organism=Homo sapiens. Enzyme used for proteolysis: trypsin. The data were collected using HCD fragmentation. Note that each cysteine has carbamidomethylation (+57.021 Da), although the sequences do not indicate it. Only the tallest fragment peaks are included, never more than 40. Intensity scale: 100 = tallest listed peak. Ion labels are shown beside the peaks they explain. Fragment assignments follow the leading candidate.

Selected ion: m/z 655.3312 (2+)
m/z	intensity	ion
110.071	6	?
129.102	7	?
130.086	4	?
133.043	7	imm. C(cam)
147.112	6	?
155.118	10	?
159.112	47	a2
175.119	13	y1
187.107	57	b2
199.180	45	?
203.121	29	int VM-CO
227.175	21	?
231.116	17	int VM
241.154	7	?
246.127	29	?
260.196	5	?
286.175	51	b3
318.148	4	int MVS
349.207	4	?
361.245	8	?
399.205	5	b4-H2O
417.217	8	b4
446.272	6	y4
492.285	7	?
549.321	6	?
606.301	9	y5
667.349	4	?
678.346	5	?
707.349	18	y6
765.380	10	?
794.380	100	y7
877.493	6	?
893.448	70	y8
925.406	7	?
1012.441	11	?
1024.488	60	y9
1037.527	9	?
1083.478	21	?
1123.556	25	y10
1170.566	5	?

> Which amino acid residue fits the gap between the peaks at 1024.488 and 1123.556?
The residue mass of valine (V) is 99.068, which matches the gap of 99.068.

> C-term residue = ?
It is arginine (R).

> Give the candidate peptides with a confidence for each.
- SVVMVSTCTGLR (confidence 99%)